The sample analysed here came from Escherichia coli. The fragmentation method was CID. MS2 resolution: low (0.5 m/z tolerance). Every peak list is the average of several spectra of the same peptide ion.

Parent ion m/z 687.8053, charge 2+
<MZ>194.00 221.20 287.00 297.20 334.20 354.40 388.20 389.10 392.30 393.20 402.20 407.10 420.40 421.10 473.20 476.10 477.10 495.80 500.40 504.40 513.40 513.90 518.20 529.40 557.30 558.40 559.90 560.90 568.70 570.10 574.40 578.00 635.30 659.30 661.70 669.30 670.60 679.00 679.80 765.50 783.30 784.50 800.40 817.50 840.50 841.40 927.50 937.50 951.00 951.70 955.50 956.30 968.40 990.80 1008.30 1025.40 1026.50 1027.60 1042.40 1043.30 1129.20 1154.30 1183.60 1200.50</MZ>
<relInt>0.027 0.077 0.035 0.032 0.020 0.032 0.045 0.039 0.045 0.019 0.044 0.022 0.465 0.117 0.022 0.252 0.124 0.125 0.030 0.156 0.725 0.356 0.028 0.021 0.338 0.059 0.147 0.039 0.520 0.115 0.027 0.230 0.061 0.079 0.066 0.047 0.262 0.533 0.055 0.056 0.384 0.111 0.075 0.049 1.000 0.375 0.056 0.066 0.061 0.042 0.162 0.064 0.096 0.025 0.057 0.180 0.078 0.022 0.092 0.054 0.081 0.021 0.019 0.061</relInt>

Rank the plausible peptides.
1. GYEGQGPEHSSAR 99%

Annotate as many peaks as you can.
mz,ion
420.40,y4
557.30,y5
783.30,y7
392.30,y7(2+)
840.50,y8
421.10,y8(2+)
968.40,y9
513.40,y10(2+)
578.00,y11(2+)
659.30,y12(2+)
221.20,b2
407.10,b4
955.50,b9
1042.40,b10
1129.20,b11
1200.50,b12
402.20,y4-H2O
669.30,y6-NH3
504.40,y10-H2O(2+)
518.20,b5-NH3
800.40,b8-H2O
937.50,b9-H2O
1183.60,b12-NH3
1025.40,y10 or b10-NH3
679.00,precursor-H2O(2+)
558.40,y5 13C
841.40,y8 13C
1043.30,b10 13C

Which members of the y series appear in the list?
y4, y5, y7, y8, y9, y10, y11 and y12.